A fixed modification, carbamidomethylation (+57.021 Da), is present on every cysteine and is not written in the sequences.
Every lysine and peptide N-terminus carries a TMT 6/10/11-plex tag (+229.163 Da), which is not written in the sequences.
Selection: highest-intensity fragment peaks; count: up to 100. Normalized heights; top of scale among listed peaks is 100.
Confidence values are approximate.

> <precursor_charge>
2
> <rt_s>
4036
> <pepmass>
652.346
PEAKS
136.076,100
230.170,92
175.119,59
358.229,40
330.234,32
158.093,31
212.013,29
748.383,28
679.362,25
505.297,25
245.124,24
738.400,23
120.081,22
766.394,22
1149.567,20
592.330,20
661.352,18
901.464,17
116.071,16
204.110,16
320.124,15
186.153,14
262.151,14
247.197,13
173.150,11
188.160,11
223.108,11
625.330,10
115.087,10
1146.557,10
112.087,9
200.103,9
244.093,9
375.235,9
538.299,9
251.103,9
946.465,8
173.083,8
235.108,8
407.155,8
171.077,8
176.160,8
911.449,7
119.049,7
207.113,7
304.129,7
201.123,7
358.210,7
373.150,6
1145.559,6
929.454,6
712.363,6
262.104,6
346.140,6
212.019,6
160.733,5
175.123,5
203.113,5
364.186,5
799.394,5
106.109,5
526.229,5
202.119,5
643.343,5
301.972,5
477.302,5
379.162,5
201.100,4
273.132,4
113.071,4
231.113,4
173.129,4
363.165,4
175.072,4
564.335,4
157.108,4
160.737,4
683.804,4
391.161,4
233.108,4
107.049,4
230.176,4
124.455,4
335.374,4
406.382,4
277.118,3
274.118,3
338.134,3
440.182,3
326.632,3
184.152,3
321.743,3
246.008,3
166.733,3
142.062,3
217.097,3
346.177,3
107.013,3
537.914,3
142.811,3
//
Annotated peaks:
* 112.087 = imm. R-NH3
* 120.081 = imm. F
* 136.076 = imm. Y
* 157.108 = y1-H2O
* 158.093 = y1-NH3
* 173.129 = internal LS-CO
* 175.072 = internal SS
* 175.119 = y1
* 201.123 = internal LS
* 207.113 = internal FS-CO
* 217.097 = internal FS-H2O
* 223.108 = internal SY-CO
* 230.170 = intact tag
* 235.108 = internal FS
* 244.093 = internal SSS-H2O
* 245.124 = y2-NH3
* 251.103 = internal SY
* 262.104 = internal SSS
* 262.151 = y2
* 320.124 = internal SSY-H2O
* 330.234 = a1
* 338.134 = internal SSY
* 346.177 = internal SYL-H2O
* 358.210 = y3-NH3
* 358.229 = b1
* 364.186 = internal SYL
* 375.235 = y3
* 477.302 = a2
* 505.297 = b2
* 538.299 = y4
* 564.335 = a3
* 592.330 = b3
* 625.330 = y5
* 643.343 = parent-H2O(2+)
* 661.352 = b4-H2O
* 679.362 = b4
* 712.363 = y6
* 738.400 = a5
* 748.383 = b5-H2O
* 766.394 = b5
* 799.394 = y7
* 901.464 = a6
* 911.449 = b6-H2O
* 929.454 = b6
* 946.465 = y8
Interpretation: QFSSSYLSR [high, 99%]
Modified residues: only the fixed ones; Monoisotopic mass: 1302.6771 Da; From protein: Keratin, type I cytoskeletal 9 (KRT9, P35527); Measured neutral mass: 1302.677 Da; Residues the ladder does not order: none

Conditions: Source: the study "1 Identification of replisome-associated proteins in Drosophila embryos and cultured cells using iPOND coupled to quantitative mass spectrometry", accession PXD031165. Origin (species): Drosophila melanogaster. Experimental condition: material: whole embryos; time: 3-5 h after egg laying (post-MZT); extract: iPOND streptavidin pull-down of EdU-labelled nascent chromatin; multiplexed conditions: EdU pulse and thymidine chase replicates. Protein cleavage by trypsin. The technique used to fragment the peptides was HCD.